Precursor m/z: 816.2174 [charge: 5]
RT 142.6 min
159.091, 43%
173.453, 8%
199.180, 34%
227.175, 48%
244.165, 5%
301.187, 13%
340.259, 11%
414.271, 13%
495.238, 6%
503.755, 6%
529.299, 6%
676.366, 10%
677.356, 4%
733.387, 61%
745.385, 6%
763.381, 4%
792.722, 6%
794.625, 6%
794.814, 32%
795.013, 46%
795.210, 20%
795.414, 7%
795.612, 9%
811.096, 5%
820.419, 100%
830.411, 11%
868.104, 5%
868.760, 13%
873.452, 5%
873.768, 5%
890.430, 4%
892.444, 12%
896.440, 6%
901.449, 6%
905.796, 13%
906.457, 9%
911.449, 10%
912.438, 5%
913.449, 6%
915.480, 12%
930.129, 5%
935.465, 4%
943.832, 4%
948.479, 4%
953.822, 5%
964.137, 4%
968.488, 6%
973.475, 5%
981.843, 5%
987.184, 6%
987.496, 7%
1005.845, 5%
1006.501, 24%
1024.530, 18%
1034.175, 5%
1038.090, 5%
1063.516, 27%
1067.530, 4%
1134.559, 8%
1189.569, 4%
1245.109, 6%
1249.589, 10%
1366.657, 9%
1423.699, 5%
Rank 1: LLLPVDHVEGKEFSNETEHKVVDVIDAGWSGFDIGPK
Match probability: 90%
Molecular formula: C185H282N46O58
Calculated mass: 4076.0531 Da
Precursor error: -0.6 ppm
Matched intensity: 56%
Backbone bonds with an ion: 14 of 36
Source protein: Phosphoglycerate kinase (pgk, A0AA41K8E6)
Location: 272-308
Measured neutral mass: 4076.051 Da
Order taken from the database: P4-V24, P36-K37
Fragment assignments:
- immonium W, 159.091
- a2, 199.180
- b2, 227.175
- y2, 244.165
- y3, 301.187
- b3, 340.259
- y4, 414.271
- y9-NH3²⁺, 495.238
- y9²⁺, 503.755
- y5, 529.299
- y6, 676.366
- y7, 733.387
- y8, 820.419
- b24³⁺, 905.796
- b26³⁺, 981.843
- y9, 1006.501
- b28³⁺, 1024.530
- y10, 1063.516
- y11, 1134.559
- y12, 1249.589

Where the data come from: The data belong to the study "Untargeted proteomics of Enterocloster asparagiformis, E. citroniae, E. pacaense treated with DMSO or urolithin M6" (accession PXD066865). Conditions of this sample: material: cell lysate; treatment: vehicle (DMSO); time: 4 h. Enzyme used for proteolysis: trypsin. The instrument in this experiment was Orbitrap Fusion.